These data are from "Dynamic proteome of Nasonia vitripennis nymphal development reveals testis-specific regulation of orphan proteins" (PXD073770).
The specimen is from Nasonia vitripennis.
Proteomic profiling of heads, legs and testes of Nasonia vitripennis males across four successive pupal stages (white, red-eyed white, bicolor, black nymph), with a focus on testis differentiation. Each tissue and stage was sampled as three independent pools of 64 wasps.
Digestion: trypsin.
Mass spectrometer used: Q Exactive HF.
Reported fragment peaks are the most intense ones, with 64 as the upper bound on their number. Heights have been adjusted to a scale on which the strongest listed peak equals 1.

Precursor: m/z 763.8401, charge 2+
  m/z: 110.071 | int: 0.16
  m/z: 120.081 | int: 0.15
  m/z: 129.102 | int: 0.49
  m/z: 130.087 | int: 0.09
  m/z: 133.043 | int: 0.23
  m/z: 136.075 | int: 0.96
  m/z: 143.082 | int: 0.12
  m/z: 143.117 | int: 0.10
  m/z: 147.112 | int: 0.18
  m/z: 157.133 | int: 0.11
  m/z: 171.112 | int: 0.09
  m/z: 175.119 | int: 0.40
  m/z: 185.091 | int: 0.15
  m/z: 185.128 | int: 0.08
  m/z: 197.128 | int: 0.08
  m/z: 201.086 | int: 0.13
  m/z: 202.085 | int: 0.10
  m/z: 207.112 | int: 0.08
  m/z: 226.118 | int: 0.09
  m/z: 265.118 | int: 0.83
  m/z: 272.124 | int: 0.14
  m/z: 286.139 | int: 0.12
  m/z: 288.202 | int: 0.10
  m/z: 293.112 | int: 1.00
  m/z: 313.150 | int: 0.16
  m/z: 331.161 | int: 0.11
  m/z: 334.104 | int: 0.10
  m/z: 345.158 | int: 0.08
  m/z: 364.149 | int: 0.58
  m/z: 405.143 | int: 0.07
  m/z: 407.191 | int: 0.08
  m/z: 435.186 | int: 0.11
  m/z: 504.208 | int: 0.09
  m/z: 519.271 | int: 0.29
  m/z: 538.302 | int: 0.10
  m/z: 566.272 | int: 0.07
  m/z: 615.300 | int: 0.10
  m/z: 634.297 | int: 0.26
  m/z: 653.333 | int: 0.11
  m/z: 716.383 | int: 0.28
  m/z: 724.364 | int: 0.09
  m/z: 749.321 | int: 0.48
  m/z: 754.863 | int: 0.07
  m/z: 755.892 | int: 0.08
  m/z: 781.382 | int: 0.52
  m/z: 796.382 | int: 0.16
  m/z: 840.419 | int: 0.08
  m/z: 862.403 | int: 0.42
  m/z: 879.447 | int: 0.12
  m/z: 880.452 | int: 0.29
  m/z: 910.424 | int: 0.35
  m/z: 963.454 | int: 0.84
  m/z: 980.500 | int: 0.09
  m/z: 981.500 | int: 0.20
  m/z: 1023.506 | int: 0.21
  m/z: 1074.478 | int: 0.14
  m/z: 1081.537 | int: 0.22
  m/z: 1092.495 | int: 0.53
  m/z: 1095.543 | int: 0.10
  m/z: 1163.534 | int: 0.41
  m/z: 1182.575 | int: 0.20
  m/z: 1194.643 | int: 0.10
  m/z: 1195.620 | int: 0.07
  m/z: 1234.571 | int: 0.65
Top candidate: YEAAETLDDC(cam)AIR (confident, 99%)
Modifications: carbamidomethylation on C10
Intensity explained: 60%
Precursor neutral mass: 1525.666 Da
Order taken from the database: Y1-E2, C10-A11
Annotated peaks: 133.043 = imm C(cam), 136.075 = imm Y, 143.082 = internal AA, 157.133 = internal AI-28, 175.119 = y1, 185.128 = internal AI, 201.086 = internal EA, 265.118 = a2, 272.124 = internal EAA, 288.202 = y2, 293.112 = b2, 345.158 = internal C(cam)AI, 364.149 = b3, 407.191 = a4, 435.186 = b4, 519.271 = y4, 634.297 = y5, 749.321 = y6, 862.403 = y7, 963.454 = y8, 1074.478 = y9-18, 1092.495 = y9, 1163.534 = y10, 1234.571 = y11
Probably co-isolated: TTQITTYPEEITK/2 at m/z 762.89, with 147.112 = y1, 331.161 = b3, 716.383 = y6, 879.447 = y7, 1081.537 = y9